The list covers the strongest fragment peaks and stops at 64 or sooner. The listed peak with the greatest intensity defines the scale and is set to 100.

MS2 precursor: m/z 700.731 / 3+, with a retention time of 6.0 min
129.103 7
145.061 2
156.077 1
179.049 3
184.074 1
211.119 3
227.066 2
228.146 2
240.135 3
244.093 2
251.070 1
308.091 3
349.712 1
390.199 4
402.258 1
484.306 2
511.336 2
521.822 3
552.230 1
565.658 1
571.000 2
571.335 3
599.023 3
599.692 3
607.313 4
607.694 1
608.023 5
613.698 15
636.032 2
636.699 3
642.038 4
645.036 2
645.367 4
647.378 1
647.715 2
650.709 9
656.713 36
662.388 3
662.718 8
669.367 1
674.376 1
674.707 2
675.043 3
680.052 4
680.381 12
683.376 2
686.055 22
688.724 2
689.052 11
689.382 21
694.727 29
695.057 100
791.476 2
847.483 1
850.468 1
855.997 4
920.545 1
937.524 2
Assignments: {"390.199": "y3 +KEN", "228.146": "b2 +AR", "349.712": "b6++", "484.306": "b8++ +LR", "791.476": "b14++", "855.997": "b15++ +E", "244.093": "y2-H2O", "211.119": "b2-NH3", "847.483": "b15-NH3++", "694.727": "parent-H2O+++", "695.057": "parent-NH3+++"}
Candidate: ARRTGRLRGTKTVQEKEN (0.90)
Formula: C85H154N34O28 | Backbone bonds with an ion: 5 of 17 | Protein: Large ribosomal subunit protein uL2 (Rpl8, P62918) | Location: 240-257 | Species: Mus musculus | Neutral mass: 2099.171 Da | Residues the ladder does not order: A1-R2, R3-R6, L7-R8, G9-Q14, K16-N18

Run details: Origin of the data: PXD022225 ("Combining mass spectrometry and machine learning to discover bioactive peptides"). Material from Mus musculus was analysed. Sample details: material: liver; strain: C57BL/KS; genotype: Lepr db/+; health: lean control; time: age 15 weeks. No enzymatic digestion preceded the measurement of these peptides. Peptides were fragmented with HCD.